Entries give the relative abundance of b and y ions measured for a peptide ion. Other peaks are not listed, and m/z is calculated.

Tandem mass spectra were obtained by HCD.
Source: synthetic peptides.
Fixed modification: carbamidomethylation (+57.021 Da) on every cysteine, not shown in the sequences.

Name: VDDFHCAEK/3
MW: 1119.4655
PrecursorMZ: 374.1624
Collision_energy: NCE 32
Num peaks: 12
147.113 73 y1+
215.103 9 b2+
276.155 21 y2+
322.645 63 y5++
330.130 2 b3+
347.193 24 y3+
396.179 41 y6++
453.692 20 y7++
507.223 100 y4+
511.206 20 y8++
644.282 73 y5+
791.350 17 y6+

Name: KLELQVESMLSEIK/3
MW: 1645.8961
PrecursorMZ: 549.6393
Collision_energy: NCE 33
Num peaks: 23
147.113 19 y1+
242.186 9 b2+
260.197 39 y2+
295.181 4 y5++
306.689 20 b5++
356.224 6 b6++
360.702 4 y6++
371.229 23 b3+
389.239 9 y3+
420.745 2 b7++
464.261 5 b8++
476.271 73 y4+
484.313 35 b4+
589.356 76 y5+
612.372 77 b5+
711.440 54 b6+
720.396 28 y6+
807.428 100 y7+
840.483 13 b7+
927.515 16 b8+
936.471 37 y8+
1035.539 10 y9+
1058.555 7 b9+

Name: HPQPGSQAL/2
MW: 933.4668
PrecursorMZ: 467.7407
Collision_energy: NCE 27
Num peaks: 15
132.102 48 y1+
203.139 44 y2+
230.619 1 b4++
235.119 13 b2+
259.130 10 b5++
302.646 10 b6++
331.198 1 y3+
363.178 20 b3+
366.675 18 b7++
402.193 30 b8++
517.252 18 b5+
572.304 11 y6+
604.284 19 b6+
732.342 100 b7+
803.379 69 b8+

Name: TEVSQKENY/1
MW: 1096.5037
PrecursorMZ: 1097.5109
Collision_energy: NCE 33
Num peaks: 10
231.098 63 b2+
330.166 61 b3+
417.198 13 b4+
545.257 26 b5+
553.262 87 y4+
673.352 15 b6+
768.352 22 y6+
802.394 100 b7+
867.421 22 y7+
916.437 28 b8+

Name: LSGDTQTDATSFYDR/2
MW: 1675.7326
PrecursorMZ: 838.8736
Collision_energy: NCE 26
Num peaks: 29
175.119 20 y1+
201.123 23 b2+
258.145 2 b3+
290.146 18 y2+
373.172 34 b4+
453.209 33 y3+
474.219 19 b5+
600.278 23 y4+
602.278 23 b6+
652.791 8 y11++
687.310 46 y5+
703.326 9 b7+
738.815 8 y13++
782.332 19 y14++
788.357 47 y6+
818.353 10 b8+
859.394 46 y7+
889.390 6 b9+
974.421 61 y8+
990.437 4 b10+
1075.469 100 y9+
1077.469 1 b11+
1203.528 35 y10+
1224.538 1 b12+
1304.575 24 y11+
1419.602 5 y12+
1476.624 12 y13+
1502.628 1 b14+
1563.656 4 y14+

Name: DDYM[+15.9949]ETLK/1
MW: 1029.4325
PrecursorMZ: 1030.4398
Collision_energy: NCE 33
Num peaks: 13
147.113 27 y1+
231.061 10 b2+
260.197 27 y2+
361.245 93 y3+
394.124 100 b3+
490.287 52 y4+
541.160 54 b4+
637.323 15 y5+
670.202 24 b5+
771.250 20 b6+
800.386 26 y6+
884.334 4 b7+
915.413 7 y7+